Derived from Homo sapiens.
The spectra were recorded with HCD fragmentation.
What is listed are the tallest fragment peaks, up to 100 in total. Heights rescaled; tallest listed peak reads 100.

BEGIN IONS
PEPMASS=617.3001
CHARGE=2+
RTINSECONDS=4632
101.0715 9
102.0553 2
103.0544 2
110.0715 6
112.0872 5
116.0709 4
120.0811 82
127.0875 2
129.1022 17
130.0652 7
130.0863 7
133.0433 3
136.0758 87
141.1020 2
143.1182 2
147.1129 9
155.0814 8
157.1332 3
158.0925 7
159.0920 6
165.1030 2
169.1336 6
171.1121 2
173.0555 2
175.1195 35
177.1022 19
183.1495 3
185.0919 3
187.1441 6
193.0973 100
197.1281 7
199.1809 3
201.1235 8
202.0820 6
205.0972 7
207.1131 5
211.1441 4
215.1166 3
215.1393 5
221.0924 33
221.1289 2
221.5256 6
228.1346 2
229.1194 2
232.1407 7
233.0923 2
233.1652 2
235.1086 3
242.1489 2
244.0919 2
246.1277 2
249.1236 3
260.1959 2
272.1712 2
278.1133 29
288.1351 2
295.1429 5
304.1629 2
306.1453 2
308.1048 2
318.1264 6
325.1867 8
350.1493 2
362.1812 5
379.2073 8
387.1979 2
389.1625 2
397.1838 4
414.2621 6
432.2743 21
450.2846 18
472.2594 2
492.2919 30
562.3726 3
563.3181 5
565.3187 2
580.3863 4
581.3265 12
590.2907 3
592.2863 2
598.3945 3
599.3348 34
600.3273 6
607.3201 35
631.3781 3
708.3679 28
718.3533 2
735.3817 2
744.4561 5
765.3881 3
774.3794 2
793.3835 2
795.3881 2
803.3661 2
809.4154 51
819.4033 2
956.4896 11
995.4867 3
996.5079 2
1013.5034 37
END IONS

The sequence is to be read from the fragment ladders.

For precursor m/z 617.3001 and charge 2+: neutral mass 1232.586 Da.

y-ion series, C-terminus onward, starting at 19.018 (water plus a proton):
y1 175.1195: +156.1017 = R
y2 232.1407: +57.0212 = G
y3 379.2073: +147.0666 = F
y4 492.2919: +113.0846 = L/I
y5 607.3201: +115.0282 = D
y6 708.3679: +101.0478 = T
y7 809.4154: +101.0475 = T
y8 956.4896: +147.0742 = F
y9 1013.5034: +57.0138 = G
MH+ exceeds the last y ion by 220.09, corresponding to a gap (could be G + Y, in either order)

b series read N-terminus first; origin at a proton (1.007):
b2 221.0924: +220.0851 = a gap (could be G + Y, in either order)
b3 278.1133: +57.0209 = G

Putting the steps together: <gap 220.0851>GFTTDLFGR. This is not a full sequence. L stands for leucine or isoleucine, which have the same mass.

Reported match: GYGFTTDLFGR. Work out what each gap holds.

- GY: calculated 220.085, observed 220.0851
The peptide's calculated mass is 1232.583 Da.

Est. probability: 99%
Peak identities: [(193.0973, "a2"), (136.0758, "imm(Y)"), (120.0811, "imm(F)"), (809.4154, "y7"), (1013.5034, "y9"), (175.1195, "y1"), (607.3201, "y5"), (221.0924, "b2"), (492.2919, "y4"), (278.1133, "b3"), (708.3679, "y6"), (177.1022, "int(GF-CO)"), (956.4896, "y8"), (379.2073, "y3"), (201.1235, "int(DL-CO)"), (205.0972, "int(GF)"), (232.1407, "y2"), (158.0925, "y1-NH3"), (362.1812, "y3-NH3"), (112.0872, "imm(R-NH3)"), (249.1236, "int(FT)"), (590.2907, "y5-NH3"), (215.1166, "y2-NH3"), (995.4867, "y9-H2O"), (304.1629, "y5^2"), (221.1289, "int(FT-CO)"), (306.1453, "int(GFT)"), (288.1351, "int(GFT-H2O)"), (229.1194, "int(DL)")]